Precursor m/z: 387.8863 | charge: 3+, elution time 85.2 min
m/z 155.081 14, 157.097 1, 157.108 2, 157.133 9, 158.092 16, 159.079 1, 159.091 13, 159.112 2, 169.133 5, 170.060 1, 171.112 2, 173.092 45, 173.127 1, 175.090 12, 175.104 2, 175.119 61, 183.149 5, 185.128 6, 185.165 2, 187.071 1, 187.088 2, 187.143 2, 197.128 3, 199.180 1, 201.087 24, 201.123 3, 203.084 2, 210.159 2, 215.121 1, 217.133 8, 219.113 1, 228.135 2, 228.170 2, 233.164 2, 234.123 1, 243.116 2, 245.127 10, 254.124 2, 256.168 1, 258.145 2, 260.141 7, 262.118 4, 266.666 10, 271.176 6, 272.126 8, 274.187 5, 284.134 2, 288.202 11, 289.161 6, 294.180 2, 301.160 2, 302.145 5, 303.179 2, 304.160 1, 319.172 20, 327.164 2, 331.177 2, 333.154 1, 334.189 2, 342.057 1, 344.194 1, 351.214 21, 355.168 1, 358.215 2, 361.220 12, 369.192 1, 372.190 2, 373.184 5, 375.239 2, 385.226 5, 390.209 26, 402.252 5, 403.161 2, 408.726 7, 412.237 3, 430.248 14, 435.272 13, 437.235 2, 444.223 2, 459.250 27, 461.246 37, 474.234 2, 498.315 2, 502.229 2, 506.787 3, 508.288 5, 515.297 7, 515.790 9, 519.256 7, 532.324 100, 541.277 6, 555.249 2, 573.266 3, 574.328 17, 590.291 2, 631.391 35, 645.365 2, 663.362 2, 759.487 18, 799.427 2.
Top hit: AEAMKVPFLR, probability 99%
Chemical formula: C53H88N14O13S
Theoretical neutral mass: 1160.6376 Da
Precursor error: -0.5 ppm
Matched intensity: 54%
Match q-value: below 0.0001
Observed mass: 1160.637 Da
Stretches of unproven order: A1-E2
Labelled peaks: 157.108: y1-H2O+, 158.092: y1-NH3+, 169.133: int VP-CO, 173.092: a2+, 175.090: int AM-CO, 175.119: y1+, 197.128: int VP, 201.087: b2+, 203.084: int AM, 217.133: int PF-CO, 228.170: int KV, 245.127: int PF, 260.141: int MK, 266.666: y4++, 271.176: y2-NH3+, 272.126: b3+, 288.202: y2+, 331.177: int AMK, 344.194: int VPF, 358.215: int PFL, 403.161: b4+, 430.248: int AMKV, 435.272: y3+, 515.297: y4-NH3+, 532.324: y4+, 631.391: y5+, 759.487: y6+
Probably co-isolated: SGLNFALAAGSR (3+), giving 258.145: b3+, 319.172: y3+, 372.190: b4+, 390.209: y4+, 461.246: y5+, 519.256: b5+, 574.328: y6+, 590.291: b6+, 645.365: y7+

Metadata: Species listed for the study: Alteromonas macleodii and Ruegeria pomeroyi DSS-3. The digesting enzyme was trypsin. Instrument: Orbitrap Fusion.